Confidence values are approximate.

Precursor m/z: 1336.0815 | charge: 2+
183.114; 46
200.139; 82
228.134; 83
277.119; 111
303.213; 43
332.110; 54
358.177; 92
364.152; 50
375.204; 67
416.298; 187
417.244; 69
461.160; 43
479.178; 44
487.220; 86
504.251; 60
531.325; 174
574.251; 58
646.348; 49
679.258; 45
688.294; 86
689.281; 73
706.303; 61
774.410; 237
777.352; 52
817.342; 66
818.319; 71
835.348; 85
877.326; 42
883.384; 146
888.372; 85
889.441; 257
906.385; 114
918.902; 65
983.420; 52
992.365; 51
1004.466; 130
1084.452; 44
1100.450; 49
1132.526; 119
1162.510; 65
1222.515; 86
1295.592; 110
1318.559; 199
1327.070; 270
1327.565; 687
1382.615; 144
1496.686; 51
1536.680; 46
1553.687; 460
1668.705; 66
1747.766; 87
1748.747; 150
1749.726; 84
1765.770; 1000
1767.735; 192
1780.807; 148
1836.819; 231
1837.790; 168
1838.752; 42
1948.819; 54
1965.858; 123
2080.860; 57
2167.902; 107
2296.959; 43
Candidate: QVFESDEAPDGNSYQDDQDDLKR
Probability: 99%
Modifications: none
Calculated monoisotopic mass: 2670.1318 Da
Precursor error: +6.2 ppm
Share of listed intensity explained: 85%
Bonds covered: 20 of 22
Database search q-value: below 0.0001
From protein: Dedicator of cytokinesis protein 7 (DOCK7, Q96N67)
Ions assigned:
183.114; 46 = ?
200.139; 82 = a2
228.134; 83 = b2
277.119; 111 = internal FE
303.213; 43 = y2
332.110; 54 = internal ESD
358.177; 92 = b3-17
364.152; 50 = internal FES
375.204; 67 = b3
416.298; 187 = y3
417.244; 69 = ?
461.160; 43 = ?
479.178; 44 = internal FESD
487.220; 86 = b4-17
504.251; 60 = b4
531.325; 174 = y4
574.251; 58 = b5-17
646.348; 49 = y5
679.258; 45 = ?
688.294; 86 = b6-18
689.281; 73 = b6-17
706.303; 61 = b6
774.410; 237 = y6
777.352; 52 = y13(2+)
817.342; 66 = b7-18
818.319; 71 = b7-17
835.348; 85 = b7
877.326; 42 = ?
883.384; 146 = y15(2+)
888.372; 85 = b8-18
889.441; 257 = y7
906.385; 114 = b8
918.902; 65 = y16(2+)
983.420; 52 = y17(2+)
992.365; 51 = ?
1004.466; 130 = y8
1084.452; 44 = y19(2+)
1100.450; 49 = b10-18
1132.526; 119 = y9
1162.510; 65 = ?
1222.515; 86 = y21(2+)
1295.592; 110 = y10
1318.559; 199 = ?
1327.070; 270 = p-18(2+)
1327.565; 687 = p-17(2+)
1382.615; 144 = y11
1496.686; 51 = y12
1536.680; 46 = y13-17
1553.687; 460 = y13
1668.705; 66 = y14
1747.766; 87 = y15-18
1748.747; 150 = y15-17
1749.726; 84 = ?
1765.770; 1000 = y15
1767.735; 192 = ?
1780.807; 148 = ?
1836.819; 231 = y16
1837.790; 168 = ?
1838.752; 42 = ?
1948.819; 54 = y17-17
1965.858; 123 = y17
2080.860; 57 = y18
2167.902; 107 = y19
2296.959; 43 = y20

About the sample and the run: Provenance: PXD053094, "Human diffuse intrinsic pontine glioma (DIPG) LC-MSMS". Origin (species): Homo sapiens. Sample details: material: anti-Flag immunoprecipitate from whole-cell lysate; extract: Flag affinity pull-down, SDS-PAGE gel bands. enzyme=trypsin. Instrument: Q Exactive HF, HCD.